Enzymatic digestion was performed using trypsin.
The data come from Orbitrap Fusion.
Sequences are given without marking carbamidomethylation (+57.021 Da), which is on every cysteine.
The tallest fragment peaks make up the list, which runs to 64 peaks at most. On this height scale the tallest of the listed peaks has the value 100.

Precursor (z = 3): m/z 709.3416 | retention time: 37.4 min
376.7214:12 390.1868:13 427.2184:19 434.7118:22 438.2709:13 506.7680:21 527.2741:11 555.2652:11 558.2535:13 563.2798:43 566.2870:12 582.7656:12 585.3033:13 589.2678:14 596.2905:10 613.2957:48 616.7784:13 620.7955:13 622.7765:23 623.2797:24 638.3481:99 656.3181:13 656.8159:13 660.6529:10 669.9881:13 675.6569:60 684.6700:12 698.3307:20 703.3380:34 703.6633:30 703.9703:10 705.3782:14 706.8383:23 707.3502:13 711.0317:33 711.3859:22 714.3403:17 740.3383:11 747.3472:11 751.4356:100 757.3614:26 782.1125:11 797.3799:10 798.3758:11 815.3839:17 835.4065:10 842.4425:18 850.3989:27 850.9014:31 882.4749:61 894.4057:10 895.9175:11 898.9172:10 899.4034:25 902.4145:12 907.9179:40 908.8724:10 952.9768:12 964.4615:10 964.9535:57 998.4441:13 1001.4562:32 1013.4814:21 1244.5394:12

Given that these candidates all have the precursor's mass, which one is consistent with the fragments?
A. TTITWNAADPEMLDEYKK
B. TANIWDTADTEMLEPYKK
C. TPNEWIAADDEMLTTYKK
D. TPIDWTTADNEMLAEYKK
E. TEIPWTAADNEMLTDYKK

Choose D, TPIDWTTADNEMLAEYKK. Per candidate, the matched b and y ions number 1 for A, 1 for B, 3 for C, 18 for D and 1 for E.

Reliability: 95%
Fragment ions: 427.2184 (b4), 438.2709 (y3), 563.2798 (y9^2), 585.3033 (a5), 613.2957 (b5), 620.7955 (y10^2), 638.3481 (y5), 656.3181 (y11^2), 656.8159 (y11^2+i), 675.6569 (y17^3), 698.3307 (y12-NH3^2), 703.3380 (p-H2O^3), 703.6633 (p-NH3^3), 706.8383 (y12^2), 714.3403 (b6), 751.4356 (y6), 757.3614 (y13^2), 797.3799 (b7-H2O), 815.3839 (b7), 850.3989 (y14^2), 850.9014 (y14^2+i), 882.4749 (y7), 898.9172 (y15-H2O^2), 899.4034 (y15-NH3^2), 907.9179 (y15^2), 964.4615 (y16^2), 1001.4562 (b9), 1244.5394 (b11)